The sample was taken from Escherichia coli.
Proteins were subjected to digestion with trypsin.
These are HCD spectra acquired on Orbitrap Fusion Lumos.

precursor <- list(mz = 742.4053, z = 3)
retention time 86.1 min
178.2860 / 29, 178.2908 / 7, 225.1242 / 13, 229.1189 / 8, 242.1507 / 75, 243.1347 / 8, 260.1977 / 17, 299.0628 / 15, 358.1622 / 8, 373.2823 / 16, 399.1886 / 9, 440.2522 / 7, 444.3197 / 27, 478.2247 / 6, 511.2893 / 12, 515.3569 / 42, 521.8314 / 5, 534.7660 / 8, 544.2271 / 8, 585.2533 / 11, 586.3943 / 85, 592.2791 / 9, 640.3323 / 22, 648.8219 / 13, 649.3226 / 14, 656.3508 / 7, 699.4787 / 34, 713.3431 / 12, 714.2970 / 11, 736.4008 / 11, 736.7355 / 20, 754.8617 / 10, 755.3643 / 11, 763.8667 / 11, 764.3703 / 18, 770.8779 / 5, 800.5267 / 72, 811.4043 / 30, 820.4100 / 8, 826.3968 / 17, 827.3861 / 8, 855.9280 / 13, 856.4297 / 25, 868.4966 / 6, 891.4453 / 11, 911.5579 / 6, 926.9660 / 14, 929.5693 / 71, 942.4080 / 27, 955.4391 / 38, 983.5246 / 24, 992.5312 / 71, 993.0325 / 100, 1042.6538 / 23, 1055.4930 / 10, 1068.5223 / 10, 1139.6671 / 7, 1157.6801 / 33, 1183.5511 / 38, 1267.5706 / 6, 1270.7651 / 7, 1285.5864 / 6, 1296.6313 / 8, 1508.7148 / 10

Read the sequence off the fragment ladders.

Neutral precursor mass: 2224.194 Da, from m/z 742.4053 at charge 3+.

y fragments, read from the C-terminus, starting with one water and one proton (19.018):
y2 260.1977: +241.1799 = a gap consistent with K + L/I
y3 373.2823: +113.0846 = L/I
y4 444.3197: +71.0374 = A
y5 515.3569: +71.0372 = A
y6 586.3943: +71.0374 = A
y7 699.4787: +113.0844 = L/I
y8 800.5267: +101.0480 = T
y9 929.5693: +129.0426 = E
y10 1042.6538: +113.0845 = L/I
y11 1157.6801: +115.0263 = D
y12 1270.7651: +113.0850 = L/I
Delta mass, final y ion to intact peptide (MH+): 954.44 = a gap, not read here

From the N-terminus, the b series, with one proton (1.007) as its origin:
b2 242.1507: +241.1434 = a gap consistent with L/I + Q
b4 440.2522: +198.1015 = a gap consistent with P + T
b5 511.2893: +71.0371 = A
b6 640.3323: +129.0430 = E
b? 826.3968: +186.0645 = a gap consistent with W, or A + D, or E + G
b? 955.4391: +129.0423 = E
b? 1068.5223: +113.0832 = L/I
b? 1183.5511: +115.0288 = D
b? 1296.6313: +113.0802 = L/I

So far the sequence reads [gap 241.1434][gap 198.1015]AE[gap 186.0645]ELDLETLAAAL[gap 241.1799], with masses in place of the unread parts. Read L as L or I.

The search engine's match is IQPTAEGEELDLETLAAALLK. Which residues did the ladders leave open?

Gap 241.1434 -> IQ (241.143)
Gap 198.1015 -> PT (198.100)
Gap 186.0645 -> GE (186.064)
Gap 241.1799 -> LK (241.179)
Total: 2224.184 Da calculated, 2224.194 Da from the precursor.

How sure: 99%
Peak labels: 993.0325 -> y19^2+ M+1, 586.3943 -> y6, 242.1507 -> b2, 800.5267 -> y8, 992.5312 -> y19^2+, 929.5693 -> y9, 515.3569 -> y5, 955.4391 -> b9, 1183.5511 -> b11, 699.4787 -> y7, 1157.6801 -> y11, 444.3197 -> y4, 983.5246 -> y19-H2O^2+, 1042.6538 -> y10, 640.3323 -> b6, 736.7355 -> parent-NH3^3+, 826.3968 -> b8, 260.1977 -> y2, 373.2823 -> y3, 225.1242 -> b2-NH3, 511.2893 -> b5, 585.2533 -> PTAEGE internal, 736.4008 -> parent-H2O^3+, 1508.7148 -> b14-H2O, 1068.5223 -> b10, 399.1886 -> PTAE internal, 229.1189 -> LD internal, 243.1347 -> EL internal, 1296.6313 -> b12, 358.1622 -> ELD internal, 440.2522 -> b4, 1139.6671 -> y11-H2O, 1270.7651 -> y12, 911.5579 -> y9-H2O, 521.8314 -> y10^2+